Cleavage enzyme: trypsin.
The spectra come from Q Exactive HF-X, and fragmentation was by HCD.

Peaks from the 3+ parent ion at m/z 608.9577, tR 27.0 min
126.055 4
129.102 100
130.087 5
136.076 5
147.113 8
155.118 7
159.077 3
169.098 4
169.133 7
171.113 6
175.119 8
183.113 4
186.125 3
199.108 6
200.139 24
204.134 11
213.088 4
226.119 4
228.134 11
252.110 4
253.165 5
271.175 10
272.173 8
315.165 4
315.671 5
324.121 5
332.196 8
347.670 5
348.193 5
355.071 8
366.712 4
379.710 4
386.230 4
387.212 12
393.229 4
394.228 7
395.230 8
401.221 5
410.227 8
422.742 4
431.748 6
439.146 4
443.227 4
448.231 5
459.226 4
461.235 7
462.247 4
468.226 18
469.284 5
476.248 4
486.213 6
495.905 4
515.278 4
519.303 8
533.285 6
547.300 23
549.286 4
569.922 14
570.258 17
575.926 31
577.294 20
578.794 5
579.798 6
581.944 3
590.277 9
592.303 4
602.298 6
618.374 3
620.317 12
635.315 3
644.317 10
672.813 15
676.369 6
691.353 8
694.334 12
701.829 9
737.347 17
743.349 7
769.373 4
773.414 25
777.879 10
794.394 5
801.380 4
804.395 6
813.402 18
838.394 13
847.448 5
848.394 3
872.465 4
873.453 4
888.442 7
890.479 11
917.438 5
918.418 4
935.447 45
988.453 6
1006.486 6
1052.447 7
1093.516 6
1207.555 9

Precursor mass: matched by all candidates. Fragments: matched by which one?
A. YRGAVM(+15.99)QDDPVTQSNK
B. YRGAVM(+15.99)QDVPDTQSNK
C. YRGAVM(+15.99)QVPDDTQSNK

Option A, YRGAVM(+15.99)QDDPVTQSNK. Series b and y, matched ions: 12 for A, 9 for B and 9 for C.

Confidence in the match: 99%
Identified fragments: 129.102 = y1-H2O+ | 130.087 = y1-NH3+ | 136.076 = Y immonium | 147.113 = y1+ | 347.670 = b6++ | 387.212 = y7++ | 448.231 = b4+ | 476.248 = y4+ | 519.303 = a5+ | 547.300 = b5+ | 577.294 = y5+ | 676.369 = y6+ | 694.334 = b6+ | 773.414 = y7+ | 888.442 = y8+ | 988.453 = b9-CH4SO+ | 1052.447 = b9+
Probably mixed in: AKAPIHNSAPTFEEQGK, charge 3, m/z 608.98; its peaks: 200.139 = b2+ | 204.134 = y2+ | 271.175 = b3+ | 332.196 = y3+ | 461.235 = y4+ | 590.277 = y5+ | 618.374 = b6+ | 737.347 = y6+ | 838.394 = y7+ | 890.479 = b9+ | 935.447 = y8+ | 1006.486 = y9+ | 1093.516 = y10+ | 1207.555 = y11+